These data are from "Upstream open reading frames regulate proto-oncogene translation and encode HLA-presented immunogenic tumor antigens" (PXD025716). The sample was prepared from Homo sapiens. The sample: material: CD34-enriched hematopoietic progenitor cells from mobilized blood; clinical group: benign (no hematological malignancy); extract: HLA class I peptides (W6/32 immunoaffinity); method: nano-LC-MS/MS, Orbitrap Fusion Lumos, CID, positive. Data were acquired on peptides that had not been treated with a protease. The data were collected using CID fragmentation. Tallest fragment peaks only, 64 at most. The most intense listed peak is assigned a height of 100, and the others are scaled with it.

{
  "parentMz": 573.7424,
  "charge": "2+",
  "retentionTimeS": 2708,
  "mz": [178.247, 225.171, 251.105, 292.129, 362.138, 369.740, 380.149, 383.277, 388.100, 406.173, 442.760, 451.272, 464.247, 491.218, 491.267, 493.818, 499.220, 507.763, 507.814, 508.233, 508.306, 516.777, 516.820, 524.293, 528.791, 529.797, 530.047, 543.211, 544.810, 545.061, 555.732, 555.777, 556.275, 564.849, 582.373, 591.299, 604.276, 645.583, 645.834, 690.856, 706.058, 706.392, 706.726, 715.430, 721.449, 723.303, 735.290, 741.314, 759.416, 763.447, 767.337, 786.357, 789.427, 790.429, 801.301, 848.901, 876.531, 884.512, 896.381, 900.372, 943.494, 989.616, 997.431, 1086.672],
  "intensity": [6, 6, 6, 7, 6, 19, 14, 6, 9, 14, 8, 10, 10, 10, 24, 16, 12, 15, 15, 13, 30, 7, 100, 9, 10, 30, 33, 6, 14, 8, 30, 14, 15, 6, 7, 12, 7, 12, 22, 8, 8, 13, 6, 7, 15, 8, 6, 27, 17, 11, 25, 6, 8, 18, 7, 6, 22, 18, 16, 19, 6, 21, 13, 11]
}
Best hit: QYNPTYETM
Posterior probability: 0.99
Chemical formula: C50H71N11O18S
Calculated monoisotopic mass: 1145.4699 Da
Precursor error: +0.3 ppm
Share of listed intensity explained: 16%
Protein: Pre-mRNA-processing factor 17 (CDC40, O60508)
Protein positions: 80-88
Protein's organism: Homo sapiens
Measured neutral mass: 1145.470 Da
Stretches of unproven order: Q1-Y2, P4-T5
Fragment annotation:
- 251.105: y2+
- 380.149: y3+
- 543.211: y4+
- 741.314: y6+
- 292.129: b2+
- 406.173: b3+
- 604.276: b5+
- 767.337: b6+
- 896.381: b7+
- 997.431: b8+
- 362.138: y3-H2O+
- 723.303: y6-H2O+
Another precursor seems to contribute: RLIAQRYLL (2+, m/z 573.36): b3+ 383.277, b5+ 582.373, y6+ 763.447, y7+ 876.531, y8+ 989.616